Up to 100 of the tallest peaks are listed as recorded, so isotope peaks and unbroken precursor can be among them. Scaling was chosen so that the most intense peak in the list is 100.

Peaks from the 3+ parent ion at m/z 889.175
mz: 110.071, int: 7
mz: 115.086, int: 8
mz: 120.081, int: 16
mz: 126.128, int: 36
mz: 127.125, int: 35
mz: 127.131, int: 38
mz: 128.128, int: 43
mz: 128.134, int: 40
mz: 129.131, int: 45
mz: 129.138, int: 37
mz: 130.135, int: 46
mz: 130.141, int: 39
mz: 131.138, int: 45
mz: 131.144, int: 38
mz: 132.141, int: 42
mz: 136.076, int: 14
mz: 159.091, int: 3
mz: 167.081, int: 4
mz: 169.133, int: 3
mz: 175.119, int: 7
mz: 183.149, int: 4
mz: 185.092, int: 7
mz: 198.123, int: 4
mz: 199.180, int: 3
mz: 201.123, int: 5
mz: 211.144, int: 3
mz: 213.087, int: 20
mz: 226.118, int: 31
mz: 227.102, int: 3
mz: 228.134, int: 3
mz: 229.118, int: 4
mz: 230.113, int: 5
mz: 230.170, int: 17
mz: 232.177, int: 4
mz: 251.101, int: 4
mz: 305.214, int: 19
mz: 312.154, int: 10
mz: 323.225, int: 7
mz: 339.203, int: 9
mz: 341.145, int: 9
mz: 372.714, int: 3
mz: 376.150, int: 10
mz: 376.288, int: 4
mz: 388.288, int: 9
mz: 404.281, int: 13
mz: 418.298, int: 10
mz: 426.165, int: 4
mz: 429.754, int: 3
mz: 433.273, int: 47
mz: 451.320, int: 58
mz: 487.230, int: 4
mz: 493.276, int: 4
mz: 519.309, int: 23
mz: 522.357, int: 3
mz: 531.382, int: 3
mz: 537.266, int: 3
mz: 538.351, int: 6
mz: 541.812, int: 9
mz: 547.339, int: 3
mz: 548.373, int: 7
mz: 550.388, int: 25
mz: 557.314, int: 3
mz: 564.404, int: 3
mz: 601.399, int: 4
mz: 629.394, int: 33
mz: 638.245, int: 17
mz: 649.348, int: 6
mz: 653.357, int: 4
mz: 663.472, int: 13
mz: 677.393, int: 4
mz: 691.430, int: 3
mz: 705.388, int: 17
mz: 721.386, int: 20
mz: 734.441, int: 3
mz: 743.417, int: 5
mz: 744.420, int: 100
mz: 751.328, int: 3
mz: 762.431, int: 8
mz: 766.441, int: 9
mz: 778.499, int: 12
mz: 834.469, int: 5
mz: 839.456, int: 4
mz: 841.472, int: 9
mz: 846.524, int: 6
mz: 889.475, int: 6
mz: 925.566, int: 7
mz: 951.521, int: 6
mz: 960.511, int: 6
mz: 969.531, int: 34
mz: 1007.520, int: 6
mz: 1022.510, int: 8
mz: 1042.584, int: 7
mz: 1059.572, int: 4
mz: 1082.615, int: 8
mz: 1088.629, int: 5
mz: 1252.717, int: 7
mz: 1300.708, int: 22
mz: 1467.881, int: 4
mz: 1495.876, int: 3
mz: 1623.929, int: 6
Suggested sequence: (+304.21)-QPVDPQLLGIPDYFDIVK(+304.21) (99%)
Formula: C113[13C]14H199N23[15N]4O34; Calculated mass: 2664.5024 Da; Explained intensity: 76%; Bonds covered: 14 of 17; Order taken from the database: P2-V3, L8-G9, P11-D12
Peak labels: 744.420 = b4; 451.320 = y1; 433.273 = b1; 130.135 = reporter; 129.131 = reporter; 131.138 = reporter; 128.128 = reporter; 132.141 = reporter; 128.134 = reporter; 130.141 = reporter; 127.131 = reporter; 131.144 = reporter; 129.138 = reporter; 126.128 = reporter; 127.125 = reporter; 969.531 = b6; 629.394 = b3; 226.118 = int(PQ); 550.388 = y2; 1300.708 = y8; 213.087 = int(DP); 305.214 = intact tag; 638.245 = int(PDYFD); 120.081 = imm. F; 136.076 = imm. Y; 663.472 = y3; 778.499 = y4; 312.154 = int(PVD); 376.150 = int(PDY); 841.472 = b5; 339.203 = int(PQL); 341.145 = int(DPQ); 1082.615 = b7; 925.566 = y5; 1252.717 = b9; 185.092 = int(DP-28); 951.521 = b6-18; 201.123 = int(DI-28); 1088.629 = y6; 198.123 = int(PQ-28); 601.399 = a3; 426.165 = int(DYF); 229.118 = int(DI); 183.149 = int(IP-28); 537.266 = int(PVDPQ); 751.328 = int(PDYFDI); 211.144 = int(IP)

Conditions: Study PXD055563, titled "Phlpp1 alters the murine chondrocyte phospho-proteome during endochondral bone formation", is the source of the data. The sample was taken from Mus musculus. Sample details: material: chondrocytes; extract: total protein (unenriched); fraction: 08. The protease here was trypsin. MS instrument: Orbitrap Fusion Lumos.